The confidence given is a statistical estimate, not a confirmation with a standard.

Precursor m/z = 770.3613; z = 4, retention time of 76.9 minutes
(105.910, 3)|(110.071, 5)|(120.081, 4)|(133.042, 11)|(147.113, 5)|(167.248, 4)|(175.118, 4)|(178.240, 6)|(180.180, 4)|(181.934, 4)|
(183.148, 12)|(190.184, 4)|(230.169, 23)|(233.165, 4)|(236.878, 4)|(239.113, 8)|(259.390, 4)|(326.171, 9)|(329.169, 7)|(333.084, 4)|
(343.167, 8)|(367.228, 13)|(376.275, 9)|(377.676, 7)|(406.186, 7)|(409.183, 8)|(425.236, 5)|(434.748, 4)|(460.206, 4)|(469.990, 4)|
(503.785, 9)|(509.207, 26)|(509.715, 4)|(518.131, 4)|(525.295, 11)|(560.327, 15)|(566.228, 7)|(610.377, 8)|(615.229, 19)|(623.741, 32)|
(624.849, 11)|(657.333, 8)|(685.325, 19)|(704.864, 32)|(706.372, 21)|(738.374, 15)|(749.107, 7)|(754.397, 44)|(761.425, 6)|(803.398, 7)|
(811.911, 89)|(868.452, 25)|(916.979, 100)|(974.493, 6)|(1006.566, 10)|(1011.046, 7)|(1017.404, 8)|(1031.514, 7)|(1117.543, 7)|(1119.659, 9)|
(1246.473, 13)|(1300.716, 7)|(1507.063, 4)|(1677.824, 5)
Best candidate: (tmt)-HTGC(cam)C(cam)GDNDPIDVC(cam)EIGSK(tmt)VC(cam)AR
Confidence: 99%
Elemental formula: C118[13C]8H206N36[15N]2O43S4
Calculated mass: 3077.4193 Da
Error: -1.0 ppm
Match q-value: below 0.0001
Source protein: inorganic diphosphatase (PPA1, A0ABI7YW96)
Location: 110-132
Species: Felis catus
Measured neutral mass: 3077.416 Da
Order not fixed by the main ion series: T2-G3, G6-D7, G17-V20, C21-A22
Labelled peaks: 110.071 (imm H), 133.042 (imm C(cam)), 175.118 (y1), 230.169 (intact tag), 326.171 (int DPI), 333.084 (int C(cam)GD), 343.167 (b4^2), 367.228 (b1), 406.186 (y3), 425.236 (int PIDV), 503.785 (y7^2), 509.207 (b7^2), 525.295 (b3), 560.327 (y8^2), 566.228 (b8^2), 615.229 (b9-NH3^2), 623.741 (b9^2), 624.849 (y9^2), 657.333 (a4), 685.325 (b4), 704.864 (y10^2), 754.397 (y11^2), 803.398 (y12-NH3^2), 811.911 (y12^2), 868.452 (y13^2), 916.979 (y14^2), 974.493 (y15^2), 1006.566 (y7), 1017.404 (b7), 1031.514 (y16^2), 1117.543 (y18^2), 1246.473 (b9)

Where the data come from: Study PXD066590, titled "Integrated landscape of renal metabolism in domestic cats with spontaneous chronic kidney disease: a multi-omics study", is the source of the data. Organism of origin: Felis catus. Sample conditions: material: kidney cortex. Digested with trypsin. The data come from Orbitrap Fusion Lumos.